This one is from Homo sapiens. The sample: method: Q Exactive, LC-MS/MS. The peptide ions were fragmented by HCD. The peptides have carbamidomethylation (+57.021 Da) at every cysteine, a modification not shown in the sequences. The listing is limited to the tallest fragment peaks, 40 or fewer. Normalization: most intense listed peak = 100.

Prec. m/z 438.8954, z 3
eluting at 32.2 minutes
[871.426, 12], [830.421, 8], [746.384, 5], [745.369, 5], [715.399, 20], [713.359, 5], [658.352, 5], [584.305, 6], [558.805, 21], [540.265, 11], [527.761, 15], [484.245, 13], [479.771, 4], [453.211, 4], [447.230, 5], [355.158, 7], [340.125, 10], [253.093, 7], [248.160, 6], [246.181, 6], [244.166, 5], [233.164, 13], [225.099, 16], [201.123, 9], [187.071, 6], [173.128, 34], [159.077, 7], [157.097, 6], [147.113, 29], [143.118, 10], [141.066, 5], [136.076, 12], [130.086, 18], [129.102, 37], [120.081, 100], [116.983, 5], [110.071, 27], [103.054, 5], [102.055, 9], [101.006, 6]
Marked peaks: [(147.113, "y1"), (248.160, "y2"), (715.399, "y6"), (830.421, "y7"), (484.245, "y8++"), (527.761, "y9++"), (584.305, "y10++"), (129.102, "y1-H2O"), (130.086, "y1-NH3"), (233.164, "a2"), (173.128, "LS-CO internal"), (201.123, "LS internal"), (225.099, "SH internal"), (253.093, "HD internal"), (340.125, "SHD internal"), (355.158, "PEQ internal"), (453.211, "LSHD internal"), (102.055, "immonium E"), (110.071, "immonium H"), (120.081, "immonium F")]
Candidate sequences:
1. FLSHDPEQLTK (0.99)
Mods: none | Formula: C59H91N15O19 | Theoretical neutral mass: 1313.6616 Da | Precursor error: +2.1 ppm | Share of listed intensity explained: 73% | Cleavages seen: 7 of 10 | Precursor neutral mass: 1313.664 Da | Residues whose order the peaks leave open: P6-L9